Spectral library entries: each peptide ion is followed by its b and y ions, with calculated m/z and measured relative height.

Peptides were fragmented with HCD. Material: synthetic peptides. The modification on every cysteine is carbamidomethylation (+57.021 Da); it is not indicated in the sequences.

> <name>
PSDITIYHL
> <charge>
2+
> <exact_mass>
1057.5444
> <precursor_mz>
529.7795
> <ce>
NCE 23
        Mass    INTENSITY   Annotation
======================================
     132.102         0.33           y1
     185.092         0.40           b2
     269.161         0.35           y2
     300.119         0.43           b3
     380.224         0.05         y6^2
     413.203         0.35           b4
     432.224         0.29           y3
     464.232         0.81         b8^2
     514.251         0.12           b5
     545.308         0.17           y4
     627.335         0.16           b6
     646.356         0.73           y5
     759.440         0.25           y6
     790.398         0.16           b7
     874.467         0.72           y7
     961.499         1.00           y8
END

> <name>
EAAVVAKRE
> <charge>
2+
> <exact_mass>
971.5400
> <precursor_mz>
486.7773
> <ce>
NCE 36
        Mass    INTENSITY   Annotation
======================================
     201.087         0.30           b2
     252.150         0.01         y4^2
     272.124         0.79           b3
     301.685         0.11         y5^2
     304.162         0.06           y2
     351.219         0.12         y6^2
     371.193         0.16           b4
     386.737         0.09         y7^2
     422.256         0.10         y8^2
     432.257         0.12           y3
     470.261         0.02           b5
     503.294         0.53           y4
     602.362         1.00           y5
     701.430         0.51           y6
     772.468         0.20           y7
     843.505         0.04           y8
END

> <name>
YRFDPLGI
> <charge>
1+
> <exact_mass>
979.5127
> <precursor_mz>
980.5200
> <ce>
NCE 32
        Mass    INTENSITY   Annotation
======================================
     320.172         0.06           b2
     399.260         0.09           y4
     467.240         0.02           b3
     514.287         0.01           y5
     582.267         1.00           b4
     849.425         0.02           b7
END

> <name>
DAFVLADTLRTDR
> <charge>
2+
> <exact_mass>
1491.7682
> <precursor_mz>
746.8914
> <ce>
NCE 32
        Mass    INTENSITY   Annotation
======================================
     175.119         0.61           y1
     187.071         0.11           b2
     290.146         0.02           y2
     334.140         0.76           b3
     381.217         0.82         y6^2
     391.194         0.07           y3
     433.208         0.30           b4
     438.730         0.06         y7^2
     474.249         0.06         y8^2
     530.791         0.10         y9^2
     546.292         0.08           b5
     547.295         0.02           y4
     580.325         0.16        y10^2
     617.329         0.03           b6
     653.859         0.17        y11^2
     689.378         1.00        y12^2
     732.356         0.03           b7
     761.426         0.11           y6
     876.453         0.04           y7
     947.490         0.08           y8
    1060.575         0.08           y9
    1102.589         0.04          b10
    1159.643         0.04          y10
    1203.637         0.04          b11
    1318.664         0.28          b12
END

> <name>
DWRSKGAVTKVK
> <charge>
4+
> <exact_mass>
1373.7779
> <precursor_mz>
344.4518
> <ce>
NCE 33
        Mass    INTENSITY   Annotation
======================================
     147.113         1.00           y1
     229.611         0.02         b3^2
     238.166         0.08         y4^2
     246.181         0.73           y2
     287.700         0.11         y5^2
     302.114         0.08           b2
     351.729         0.09         y7^2
     358.565         0.15        y10^3
     365.685         0.06         b6^2
     374.276         0.32           y3
     401.204         0.34         b7^2
     420.591         0.09        y11^3
     450.738         0.12         b8^2
     458.215         0.10           b3
     475.324         0.62           y4
     545.247         0.05           b4
     574.392         0.18           y5
     645.429         0.04           y6
     673.342         0.07           b5
     702.451         0.06           y7
     730.363         0.07           b6
     801.400         0.10           b7
END

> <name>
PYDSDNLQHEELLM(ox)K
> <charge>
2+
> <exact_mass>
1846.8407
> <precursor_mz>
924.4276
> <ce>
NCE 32
        Mass    INTENSITY   Annotation
======================================
     147.113         0.26           y1
     261.123         0.43           b2
     294.148         1.00           y2
     376.150         0.74           b3
     407.232         0.38           y3
     463.182         0.19           b4
     520.316         0.20           y4
     535.731         0.02         b9^2
     578.209         0.50           b5
     600.252         0.10        b10^2
     635.827         0.06        y10^2
     649.359         0.14           y5
     664.773         0.60        b11^2
     692.252         0.18           b6
     721.315         0.44        b12^2
     736.856         0.12        y12^2
     777.857         0.09        b13^2
     778.401         0.24           y6
     794.370         0.18        y13^2
     805.336         0.20           b7
     875.901         0.17        y14^2
     915.460         0.43           y7
     933.395         0.12           b8
    1043.519         0.18           y8
    1070.454         0.16           b9
    1156.603         0.09           y9
    1199.496         0.17          b10
    1270.646         0.11          y10
    1328.539         0.28          b11
    1385.673         0.04          y11
    1441.623         0.30          b12
    1472.705         0.08          y12
    1554.707         0.21          b13
    1587.732         0.11          y13
END

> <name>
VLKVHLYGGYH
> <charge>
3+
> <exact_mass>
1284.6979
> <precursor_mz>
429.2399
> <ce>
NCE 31
        Mass    INTENSITY   Annotation
======================================
     156.077         1.00           y1
     213.160         0.12           b2
     289.195         0.04         b5^2
     298.627         0.01         y5^2
     319.140         0.11           y2
     341.255         0.10           b3
     345.737         0.02         b6^2
     355.169         0.01         y6^2
     376.162         0.07           y3
     423.698         0.65         y7^2
     433.183         0.39           y4
     440.323         0.03           b4
     473.233         0.24         y8^2
     537.280         0.53         y9^2
     565.821         0.01        b10^2
     577.382         0.12           b5
     593.822         0.44        y10^2
     596.246         0.53           y5
     690.466         0.02           b6
     709.330         0.28           y6
     846.389         0.21           y7
     945.458         0.10           y8
     967.572         0.01           b9
END

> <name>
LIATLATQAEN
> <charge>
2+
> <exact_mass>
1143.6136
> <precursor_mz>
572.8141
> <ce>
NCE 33
        Mass    INTENSITY   Annotation
======================================
     133.061         1.00           y1
     227.175         0.31           b2
     262.103         0.09           y2
     298.213         0.09           b3
     333.140         0.10           y3
     399.260         0.16           b4
     461.199         0.05           y4
     512.344         0.07           b5
     562.247         0.05           y5
     583.381         0.08           b6
     633.284         0.02           y6
     812.488         0.04           b8
     883.525         0.05           b9
     918.453         0.11           y9
END

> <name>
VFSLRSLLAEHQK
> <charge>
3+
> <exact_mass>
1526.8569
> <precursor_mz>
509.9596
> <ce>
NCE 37
        Mass    INTENSITY   Annotation
======================================
     147.113         0.30           y1
     206.619         0.02         y3^2
     247.144         0.15           b2
     275.171         0.24           y2
     306.659         0.02         y5^2
     334.176         0.02           b3
     412.230         0.34           y3
     541.273         0.12           y4
     597.851         0.08        y10^2
     612.310         0.27           y5
     641.367         1.00        y11^2
     690.393         0.09           b6
     714.902         0.75        y12^2
     725.394         0.12           y6
     803.477         0.09           b7
     838.478         0.05           y7
     916.561         0.02           b8
     925.510         0.05           y8
    1116.641         0.03          b10
END

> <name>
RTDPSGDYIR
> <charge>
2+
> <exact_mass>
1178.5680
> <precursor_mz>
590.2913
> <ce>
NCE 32
        Mass    INTENSITY   Annotation
======================================
     175.119         0.22           y1
     258.156         0.02           b2
     288.203         0.01           y2
     373.183         1.00           b3
     404.203         0.02         y7^2
     451.266         0.36           y3
     710.347         0.02           y6
     729.316         0.31           b7
     807.400         0.97           y7
     892.380         0.13           b8
     922.427         0.03           y8
    1005.464         0.08           b9
    1023.474         0.06           y9
END

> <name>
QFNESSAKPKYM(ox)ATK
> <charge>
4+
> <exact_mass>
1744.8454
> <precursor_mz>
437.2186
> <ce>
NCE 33
        Mass    INTENSITY   Annotation
======================================
     147.113         0.44           y1
     248.160         0.17           y2
     276.134         0.04           b2
     315.152         0.06         y5^2
     319.198         0.19           y3
     351.864         0.04         y9^3
     379.199         0.08         y6^2
     380.874         0.15        y10^3
     409.885         0.19        y11^3
     427.726         1.00         y7^2
     466.233         0.17           y4
     490.913         0.04        y13^3
     491.773         0.23         y8^2
     527.292         0.25         y9^2
     533.921         0.06        b14^3
     570.808         0.65        y10^2
     614.324         0.56        y11^2
     629.296         0.38           y5
     678.845         0.19        y12^2
     735.867         0.06        y13^2
     757.391         0.12           y6
     854.444         0.81           y7
     982.539         0.04           y8
END

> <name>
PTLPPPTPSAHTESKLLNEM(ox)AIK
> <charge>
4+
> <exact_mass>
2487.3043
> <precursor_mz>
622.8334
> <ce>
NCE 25
        Mass    INTENSITY   Annotation
======================================
     147.113         0.02           y1
     199.108         0.12           b2
     312.192         0.12           b3
     409.245         0.04           b4
     506.297         0.02           b5
     581.829         0.02        y10^2
     595.645         0.10        y16^3
     661.679         0.03        y18^3
     694.030         0.25        y19^3
     696.874         0.02        y12^2
     704.398         0.02           b7
     726.381         1.00        y20^3
     764.075         0.07        y21^3
     765.403         0.04        y13^2
     834.439         0.02           y7
     844.438         0.01        y15^2
     892.964         0.11        y16^2
     943.488         0.01        y17^2
     992.014         0.04        y18^2
    1040.541         0.06        y19^2
END